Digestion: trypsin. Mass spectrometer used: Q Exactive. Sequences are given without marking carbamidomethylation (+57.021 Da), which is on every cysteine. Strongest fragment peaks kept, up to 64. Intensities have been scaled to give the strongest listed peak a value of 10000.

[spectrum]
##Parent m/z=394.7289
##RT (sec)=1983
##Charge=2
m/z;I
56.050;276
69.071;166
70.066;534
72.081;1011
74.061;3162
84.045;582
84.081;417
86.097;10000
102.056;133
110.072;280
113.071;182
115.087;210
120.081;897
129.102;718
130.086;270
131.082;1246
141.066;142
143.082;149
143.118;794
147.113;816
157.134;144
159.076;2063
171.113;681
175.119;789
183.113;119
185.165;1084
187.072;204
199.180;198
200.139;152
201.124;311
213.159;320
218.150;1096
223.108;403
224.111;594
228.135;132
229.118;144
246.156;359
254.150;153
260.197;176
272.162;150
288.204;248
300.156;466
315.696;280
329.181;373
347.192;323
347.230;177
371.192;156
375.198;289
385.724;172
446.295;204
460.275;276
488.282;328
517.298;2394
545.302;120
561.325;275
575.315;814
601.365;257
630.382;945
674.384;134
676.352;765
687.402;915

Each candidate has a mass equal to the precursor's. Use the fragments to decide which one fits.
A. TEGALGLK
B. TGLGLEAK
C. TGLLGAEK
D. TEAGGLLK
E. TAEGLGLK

B
b and y ions matched in the spectrum: 3 for A, 11 for B, 8 for C, 3 for D and 3 for E.

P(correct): 99%
Explained peaks: {"74.061": "a1", "84.045": "imm E-H2O", "84.081": "imm K-NH3", "86.097": "imm L/I", "102.056": "imm E", "129.102": "y1-H2O", "130.086": "y1-NH3", "131.082": "a2", "141.066": "b2-H2O", "143.118": "GL-CO internal", "147.113": "y1", "159.076": "b2", "171.113": "GL internal", "200.139": "y2-H2O", "201.124": "y2-NH3", "218.150": "y2", "228.135": "GLG internal", "254.150": "b3-H2O", "272.162": "b3", "300.156": "GLE internal", "315.696": "y6++", "329.181": "b4", "347.192": "y3", "371.192": "GLEA internal", "385.724": "prec-H2O++", "460.275": "y4", "517.298": "y5", "630.382": "y6", "687.402": "y7"}
Likely interfering peptide: IDDVSLK, charge 2, m/z 395.22; its peaks: b2 229.118, y2 260.197, y3 347.230, y4 446.295, y5 561.325, y6 676.352